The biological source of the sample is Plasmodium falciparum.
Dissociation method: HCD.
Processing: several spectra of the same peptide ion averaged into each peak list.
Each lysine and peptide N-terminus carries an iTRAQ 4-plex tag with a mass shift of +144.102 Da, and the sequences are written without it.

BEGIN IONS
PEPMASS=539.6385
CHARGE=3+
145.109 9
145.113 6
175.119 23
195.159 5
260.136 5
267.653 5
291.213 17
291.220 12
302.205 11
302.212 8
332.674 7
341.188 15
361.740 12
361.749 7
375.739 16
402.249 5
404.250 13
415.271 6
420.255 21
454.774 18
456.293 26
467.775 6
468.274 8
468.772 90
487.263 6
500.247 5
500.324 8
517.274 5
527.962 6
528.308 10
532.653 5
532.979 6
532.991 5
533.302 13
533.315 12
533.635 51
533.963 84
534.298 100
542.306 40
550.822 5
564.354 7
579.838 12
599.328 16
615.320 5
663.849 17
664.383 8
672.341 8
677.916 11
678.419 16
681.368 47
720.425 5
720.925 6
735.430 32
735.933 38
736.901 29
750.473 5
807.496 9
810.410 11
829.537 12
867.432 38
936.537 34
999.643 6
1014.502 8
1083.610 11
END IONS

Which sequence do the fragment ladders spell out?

Precursor (3+) at m/z 539.6385: neutral mass 1615.894 Da.

y ions in order from the C-terminus, measured from water plus a proton (19.018):
y1 291.213: +272.195 = K(+144.10)
y2 420.255: +129.042 = E
y3 534.298: +114.043 = N
y4 681.368: +147.070 = F
y5 810.410: +129.042 = E
y6 867.432: +57.022 = G
y7 1014.502: +147.070 = F
Between the last y ion and the whole peptide (MH+): 602.40 = a gap, left open

With a proton (1.007) as the starting point, the b ladder from the N-terminus reads:
b(n) 750.473: +749.466 = a gap, left open
b(n) 807.496: +57.023 = G
b(n) 936.537: +129.041 = E
b(n) 1083.610: +147.073 = F
Last b ion to MH+ minus water: 515.28 = a gap, left open

These steps get as far as [602.40]FGEFNEK, leaving the gaps open.

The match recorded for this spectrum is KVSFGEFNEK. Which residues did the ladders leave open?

602.40: [+144.1021]-K[+144.1021]VS, 602.400 by calculation
The peptide's calculated mass is 1615.894 Da.

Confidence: near certain, 99%
Peak labels: 145.109 (whole tag); 267.653 (y(3)^2+); 291.213 (y(1)); 302.205 (b(3)^2+); 332.674 (y(4)-17^2+); 341.188 (y(4)^2+); 375.739 (b(4)^2+); 402.249 (y(2)-18); 404.250 (b(5)^2+); 420.255 (y(2)); 468.772 (b(6)^2+); 517.274 (y(3)-17); 533.302 (b(7)-18^2+); 533.635 (precursor-18^3+); 533.963 (precursor-17^3+); 534.298 (y(3)); 542.306 (b(7)^2+); 599.328 (b(8)^2+); 663.849 (b(9)^2+); 681.368 (y(4)); 750.473 (b(4)); 807.496 (b(5)); 810.410 (y(5)); 867.432 (y(6)); 936.537 (b(6)); 1014.502 (y(7)); 1083.610 (b(7))